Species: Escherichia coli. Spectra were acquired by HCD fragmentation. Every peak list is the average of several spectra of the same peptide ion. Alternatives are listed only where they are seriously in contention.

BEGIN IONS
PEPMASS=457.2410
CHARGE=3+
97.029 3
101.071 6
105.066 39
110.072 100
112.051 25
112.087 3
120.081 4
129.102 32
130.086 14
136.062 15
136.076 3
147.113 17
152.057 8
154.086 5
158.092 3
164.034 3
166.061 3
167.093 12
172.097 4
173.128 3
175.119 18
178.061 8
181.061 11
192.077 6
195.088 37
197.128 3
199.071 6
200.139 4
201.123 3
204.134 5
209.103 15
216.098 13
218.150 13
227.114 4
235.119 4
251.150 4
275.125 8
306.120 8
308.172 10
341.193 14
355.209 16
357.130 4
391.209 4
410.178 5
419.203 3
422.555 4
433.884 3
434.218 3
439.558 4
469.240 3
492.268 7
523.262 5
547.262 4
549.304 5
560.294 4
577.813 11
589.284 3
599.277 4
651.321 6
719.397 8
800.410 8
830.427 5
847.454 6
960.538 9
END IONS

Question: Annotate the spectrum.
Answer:
m/z 101.07: Imm-Q
m/z 110.07: Imm-H
m/z 129.10: y1-H2O
m/z 130.09: y1-NH3
m/z 147.11: y1
m/z 167.09: int. GH-CO
m/z 195.09: int. GH
m/z 199.07: b2-NH3
m/z 200.14: y2-H2O
m/z 201.12: y2-NH3
m/z 209.10: int. HA
m/z 216.10: b2
m/z 218.15: y2
m/z 251.15: int. HL
m/z 275.13: int. HH
m/z 308.17: int. GHL
m/z 355.21: y3
m/z 410.18: b4
m/z 492.27: y4
m/z 523.26: b5
m/z 549.30: y9 2+
m/z 577.81: y10 2+
m/z 589.28: y5-NH3
m/z 651.32: b6
m/z 719.40: y6
m/z 830.43: y7-NH3
m/z 847.45: y7
m/z 960.54: y8

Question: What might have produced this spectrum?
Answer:
  SQGHLQINHHAK, probability 99%